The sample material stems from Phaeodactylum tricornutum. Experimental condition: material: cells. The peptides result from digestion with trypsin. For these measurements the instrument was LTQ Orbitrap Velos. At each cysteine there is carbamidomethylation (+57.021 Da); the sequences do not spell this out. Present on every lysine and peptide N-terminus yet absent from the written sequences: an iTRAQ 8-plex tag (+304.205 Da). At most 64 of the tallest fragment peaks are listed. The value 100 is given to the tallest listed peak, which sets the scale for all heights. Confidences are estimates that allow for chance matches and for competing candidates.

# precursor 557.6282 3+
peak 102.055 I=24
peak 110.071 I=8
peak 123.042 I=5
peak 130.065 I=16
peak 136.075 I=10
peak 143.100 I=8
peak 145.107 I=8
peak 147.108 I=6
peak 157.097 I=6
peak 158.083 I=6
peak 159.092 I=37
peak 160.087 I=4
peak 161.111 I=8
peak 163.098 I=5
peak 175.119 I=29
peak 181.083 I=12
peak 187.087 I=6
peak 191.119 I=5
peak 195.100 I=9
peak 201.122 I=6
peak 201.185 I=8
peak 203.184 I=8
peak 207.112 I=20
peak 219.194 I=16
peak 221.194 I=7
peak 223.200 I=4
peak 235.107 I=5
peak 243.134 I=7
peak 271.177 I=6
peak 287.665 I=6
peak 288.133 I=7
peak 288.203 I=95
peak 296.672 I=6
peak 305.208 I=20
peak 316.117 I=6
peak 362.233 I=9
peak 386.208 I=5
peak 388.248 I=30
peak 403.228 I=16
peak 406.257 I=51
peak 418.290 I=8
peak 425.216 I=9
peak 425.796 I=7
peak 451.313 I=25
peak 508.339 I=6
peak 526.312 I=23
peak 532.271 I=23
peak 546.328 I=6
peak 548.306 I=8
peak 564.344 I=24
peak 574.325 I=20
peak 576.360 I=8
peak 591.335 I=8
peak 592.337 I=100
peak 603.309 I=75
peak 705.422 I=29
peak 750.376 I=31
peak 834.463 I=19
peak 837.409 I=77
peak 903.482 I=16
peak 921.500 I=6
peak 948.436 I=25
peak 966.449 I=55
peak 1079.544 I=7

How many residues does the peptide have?
11 amino acid residues.

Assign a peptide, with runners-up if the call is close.
TWIESFAEDLR
Estimated probability: 0.99

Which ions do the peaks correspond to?
102.055 is imm E, 159.092 is imm W, 175.119 is y_1, 207.112 is int(SF-CO), 235.107 is int(SF), 243.134 is int(IE), 271.177 is y_2-NH3, 288.203 is y_2, 403.228 is y_3, 406.257 is b_1, 532.271 is y_4, 564.344 is a_2, 574.325 is b_2-H2O, 592.337 is b_2, 603.309 is y_5, 705.422 is b_3, 750.376 is y_6, 834.463 is b_4, 837.409 is y_7, 903.482 is b_5-H2O, 921.500 is b_5, 948.436 is y_8-H2O, 966.449 is y_8, 1079.544 is y_9